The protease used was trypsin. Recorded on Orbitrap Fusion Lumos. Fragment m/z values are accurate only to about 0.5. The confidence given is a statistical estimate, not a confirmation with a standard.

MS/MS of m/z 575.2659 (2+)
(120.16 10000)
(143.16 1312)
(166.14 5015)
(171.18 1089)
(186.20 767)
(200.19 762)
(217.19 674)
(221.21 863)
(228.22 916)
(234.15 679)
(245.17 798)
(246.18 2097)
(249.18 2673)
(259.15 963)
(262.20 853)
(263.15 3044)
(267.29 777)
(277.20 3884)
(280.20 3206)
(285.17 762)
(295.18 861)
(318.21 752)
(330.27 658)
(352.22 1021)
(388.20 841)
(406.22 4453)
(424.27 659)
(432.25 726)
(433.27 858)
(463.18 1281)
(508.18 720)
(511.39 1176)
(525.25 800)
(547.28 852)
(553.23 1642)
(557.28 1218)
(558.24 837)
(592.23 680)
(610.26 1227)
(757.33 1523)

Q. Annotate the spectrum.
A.
m/z 166.14: y1+
m/z 406.22: b3+
m/z 277.20: b2+
m/z 280.20: y2+
m/z 263.15: y2-NH3+
m/z 249.18: a2+
m/z 553.23: b4+
m/z 757.33: b6+
m/z 259.15: b2-H2O+
m/z 433.27: y4-NH3+
m/z 262.20: y2-H2O+
m/z 388.20: b3-H2O+
m/z 525.25: a4+
m/z 432.25: y4-H2O+

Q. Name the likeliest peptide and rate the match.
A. FEEFFGLNF
Reliability: 99%

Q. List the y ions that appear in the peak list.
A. y1 and y2.